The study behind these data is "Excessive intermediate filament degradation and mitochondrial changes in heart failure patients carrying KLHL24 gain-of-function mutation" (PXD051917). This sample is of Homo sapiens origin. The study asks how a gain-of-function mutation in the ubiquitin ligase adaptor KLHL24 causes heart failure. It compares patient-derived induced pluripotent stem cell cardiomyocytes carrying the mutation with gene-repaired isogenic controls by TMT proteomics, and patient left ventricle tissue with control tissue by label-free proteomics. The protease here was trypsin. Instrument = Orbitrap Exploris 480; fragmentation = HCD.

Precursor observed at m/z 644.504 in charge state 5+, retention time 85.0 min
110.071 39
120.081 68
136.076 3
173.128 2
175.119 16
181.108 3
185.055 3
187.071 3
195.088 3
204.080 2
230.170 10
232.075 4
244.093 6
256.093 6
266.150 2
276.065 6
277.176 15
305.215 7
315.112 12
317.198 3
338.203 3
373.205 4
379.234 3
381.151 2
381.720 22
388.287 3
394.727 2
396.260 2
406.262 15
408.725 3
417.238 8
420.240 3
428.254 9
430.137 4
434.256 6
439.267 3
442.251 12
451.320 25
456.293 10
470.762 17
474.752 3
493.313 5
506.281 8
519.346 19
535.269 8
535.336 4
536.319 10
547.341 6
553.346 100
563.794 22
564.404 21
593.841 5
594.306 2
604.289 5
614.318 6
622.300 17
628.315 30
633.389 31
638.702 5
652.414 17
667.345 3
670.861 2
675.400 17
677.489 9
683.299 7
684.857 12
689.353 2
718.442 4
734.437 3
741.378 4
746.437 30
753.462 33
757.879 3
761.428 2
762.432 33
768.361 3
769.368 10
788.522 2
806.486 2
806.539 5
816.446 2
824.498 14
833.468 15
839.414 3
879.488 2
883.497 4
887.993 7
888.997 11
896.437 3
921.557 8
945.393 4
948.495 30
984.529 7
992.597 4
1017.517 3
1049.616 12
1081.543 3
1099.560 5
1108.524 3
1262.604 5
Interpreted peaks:
175.12: y1 +R
683.30: y5
945.39: y7 +FD
689.35: y8++ +K(tmtpro)
757.88: y9++ +H
839.41: y10++ +Y
896.44: y11++ +N
768.36: y16+++
420.24: b1 +(tmtpro)-D
535.27: b2 +D
622.30: b3 +S
769.37: b4 +F
604.29: b3-H2O
594.31: a3
741.38: a4
110.07: imm. H
120.08: imm. F
136.08: imm. Y
305.22: intact tag
Top candidate: (tmtpro)-DDSFFGETSHNYHK(tmtpro)FDSEYER [99%]
PTMs: a TMTpro tag on the N-terminus and a TMTpro tag on K14 | Molecular formula: C131[13C]14H202N32[15N]4O47 | Monoisotopic mass: 3217.4874 Da | Share of listed intensity explained: 20% | Species: Homo sapiens | Neutral mass: 3217.484 Da | Order not fixed by the main ion series: G6-H10, F15-D16, S17-E20
Probably mixed in: (tmtpro)-TLNEADC(cam)ATVPPAIR, 3+, precursor 644.68. Ions: y4 456.29, b2 519.35, y5 553.35, b3 633.39, y6 652.41, y7 753.46, b4 762.43, y8 824.50, b5 833.47, b6 948.50, y9 984.53, y10 1099.56, b7 1108.52